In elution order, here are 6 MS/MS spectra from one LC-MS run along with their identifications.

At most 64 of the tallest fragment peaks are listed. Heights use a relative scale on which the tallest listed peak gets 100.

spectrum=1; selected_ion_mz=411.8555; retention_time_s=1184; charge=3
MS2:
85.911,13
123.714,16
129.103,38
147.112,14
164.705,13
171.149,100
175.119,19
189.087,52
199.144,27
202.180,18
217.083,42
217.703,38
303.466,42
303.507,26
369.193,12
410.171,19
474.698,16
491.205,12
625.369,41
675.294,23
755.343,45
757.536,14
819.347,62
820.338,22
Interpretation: VVSEGSSEM[+15.9949]HR, 99%
Modifications: oxidation on M9
Elemental formula: C48H80N16O20S
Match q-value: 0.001
Protein's organism: Drosophila melanogaster
Annotated peaks:
ion	m/z
a2	171.149
y1	175.119
b2	199.144
y7++	410.171
y8++	474.698
y5	675.294
y7-CH4SO	755.343
y7	819.347

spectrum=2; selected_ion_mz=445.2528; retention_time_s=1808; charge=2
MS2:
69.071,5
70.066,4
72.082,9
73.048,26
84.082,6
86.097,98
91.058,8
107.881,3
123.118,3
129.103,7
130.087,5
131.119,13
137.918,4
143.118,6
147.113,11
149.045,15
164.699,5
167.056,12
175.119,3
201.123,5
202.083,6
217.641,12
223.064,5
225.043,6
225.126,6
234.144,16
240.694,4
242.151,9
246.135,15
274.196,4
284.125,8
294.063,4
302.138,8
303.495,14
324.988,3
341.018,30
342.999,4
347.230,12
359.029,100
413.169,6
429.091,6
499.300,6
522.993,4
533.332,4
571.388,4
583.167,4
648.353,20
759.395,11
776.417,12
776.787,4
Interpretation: IQDSVLSK, 99%
Modifications: none
Elemental formula: C38H68N10O14
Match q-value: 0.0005
Protein's organism: Drosophila melanogaster
Annotated peaks:
ion	m/z
imm(V)	72.082
imm(K-NH3)	84.082
imm(L/I)	86.097
y1-H2O	129.103
y1-NH3	130.087
y1	147.113
b2-NH3	225.126
y2	234.144
b2	242.151
DSV-H2O internal	284.125
DSV internal	302.138
y3	347.230
y5	533.332
y6	648.353
y7-NH3	759.395
y7	776.417

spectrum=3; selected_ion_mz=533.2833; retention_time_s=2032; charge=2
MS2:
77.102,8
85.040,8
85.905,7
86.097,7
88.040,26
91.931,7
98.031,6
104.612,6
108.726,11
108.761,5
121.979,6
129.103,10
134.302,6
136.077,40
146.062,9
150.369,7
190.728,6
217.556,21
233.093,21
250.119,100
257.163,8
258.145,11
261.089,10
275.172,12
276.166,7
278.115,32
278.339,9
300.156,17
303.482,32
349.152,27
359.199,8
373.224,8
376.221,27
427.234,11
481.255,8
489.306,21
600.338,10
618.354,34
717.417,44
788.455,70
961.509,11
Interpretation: NYAVEITQK, 99%
Modifications: none
Elemental formula: C47H76N12O16
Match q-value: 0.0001
Annotated peaks:
ion	m/z
imm(L/I)	86.097
y1-H2O	129.103
imm(Y)	136.077
a2	250.119
y2-H2O	257.163
y2-NH3	258.145
b2-NH3	261.089
y2	275.172
b2	278.115
AVE internal	300.156
b3	349.152
y3	376.221
y4	489.306
y5-H2O	600.338
y5	618.354
y6	717.417
y7	788.455

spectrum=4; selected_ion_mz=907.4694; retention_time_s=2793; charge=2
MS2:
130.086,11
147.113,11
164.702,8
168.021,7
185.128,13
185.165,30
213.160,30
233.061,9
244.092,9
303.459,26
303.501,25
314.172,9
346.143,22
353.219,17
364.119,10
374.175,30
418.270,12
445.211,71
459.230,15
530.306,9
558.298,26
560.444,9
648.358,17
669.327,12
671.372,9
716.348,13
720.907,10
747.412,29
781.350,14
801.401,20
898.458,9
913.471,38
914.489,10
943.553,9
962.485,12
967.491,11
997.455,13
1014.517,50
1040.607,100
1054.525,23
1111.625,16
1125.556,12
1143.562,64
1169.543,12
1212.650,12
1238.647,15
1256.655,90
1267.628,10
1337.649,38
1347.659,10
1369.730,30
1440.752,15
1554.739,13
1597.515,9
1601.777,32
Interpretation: VIC[+58.0055]AILETHQTETGIK, 90%
Protein's organism: Drosophila melanogaster
Annotated peaks:
ion	m/z
y1-NH3	130.086
y1	147.113
AI internal	185.128
a2	185.165
b2	213.160
C[+58.0055]A internal	233.061
IC[+58.0055]A internal	346.143
b3	374.175
y4	418.270
b4	445.211
IC[+58.0055]AI internal	459.230
b5	558.298
y6	648.358
b6	671.372
y14++	801.401
p-H2O++	898.458
y8	913.471
y9	1014.517
y10-H2O	1125.556
y10	1143.562
y11-H2O	1238.647
y11	1256.655
b11	1267.628
y12	1369.730
y13	1440.752
b14	1554.739
y14	1601.777

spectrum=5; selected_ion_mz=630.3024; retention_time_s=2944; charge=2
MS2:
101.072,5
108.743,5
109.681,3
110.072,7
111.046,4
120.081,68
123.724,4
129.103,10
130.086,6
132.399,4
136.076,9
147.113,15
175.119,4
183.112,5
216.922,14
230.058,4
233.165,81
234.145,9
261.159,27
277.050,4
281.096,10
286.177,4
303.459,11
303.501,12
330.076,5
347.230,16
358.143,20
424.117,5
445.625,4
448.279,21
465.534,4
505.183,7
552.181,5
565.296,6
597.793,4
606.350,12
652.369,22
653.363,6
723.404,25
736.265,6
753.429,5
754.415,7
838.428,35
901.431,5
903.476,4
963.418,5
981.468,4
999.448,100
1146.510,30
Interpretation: IFC[+58.0055]DAGFTTVK, 90%
Protein's organism: Drosophila melanogaster
Annotated peaks:
ion	m/z
imm(F)	120.081
y1-H2O	129.103
y1-NH3	130.086
y1	147.113
a2	233.165
b2	261.159
C[+58.0055]D internal	277.050
y3	347.230
FC[+58.0055]D internal	424.117
y4	448.279
y6	652.369
y7	723.404
y8	838.428
y9	999.448
y10	1146.510

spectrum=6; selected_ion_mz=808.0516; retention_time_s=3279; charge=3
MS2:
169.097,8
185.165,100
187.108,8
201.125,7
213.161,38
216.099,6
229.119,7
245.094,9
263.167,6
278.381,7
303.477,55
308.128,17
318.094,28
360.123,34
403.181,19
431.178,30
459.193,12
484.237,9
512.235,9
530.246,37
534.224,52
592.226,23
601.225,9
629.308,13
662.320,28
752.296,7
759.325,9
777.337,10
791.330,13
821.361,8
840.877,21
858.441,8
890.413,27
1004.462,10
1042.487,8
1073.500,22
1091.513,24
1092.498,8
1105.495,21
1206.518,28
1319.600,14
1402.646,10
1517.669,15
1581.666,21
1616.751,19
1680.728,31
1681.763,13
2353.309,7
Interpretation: LVSDDLVVDM[+15.9949]IDSNLDKPEC[+58.0055]K, 90%
Protein's organism: Drosophila melanogaster
Annotated peaks:
ion	m/z
VS-H2O internal	169.097
a2	185.165
VS internal	187.108
b2	213.161
DL internal	229.119
y2	308.128
SDD internal	318.094
SDDL internal	431.178
b5-H2O	512.235
b5	530.246
y4	534.224
y5	662.320
y6-H2O	759.325
y6	777.337
y13++	791.330
y14++	840.877
y7	890.413
y8	1004.462
y9-H2O	1073.500
y9	1091.513
y19++	1105.495
y10	1206.518
y11	1319.600
y12-CH4SO	1402.646
y13-CH4SO	1517.669
y13	1581.666
y14-CH4SO	1616.751
y14	1680.728

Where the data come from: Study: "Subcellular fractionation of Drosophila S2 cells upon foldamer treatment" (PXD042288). The sample comes from Drosophila melanogaster. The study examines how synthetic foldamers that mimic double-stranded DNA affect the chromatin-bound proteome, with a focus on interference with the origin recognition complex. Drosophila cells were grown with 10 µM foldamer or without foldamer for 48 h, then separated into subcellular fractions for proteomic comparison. Sample details: material: cultured cells; medium: Schneider's Drosophila medium; time: 48 h. Proteolysis was carried out with trypsin. Run on Q Exactive HF, fragmented with HCD.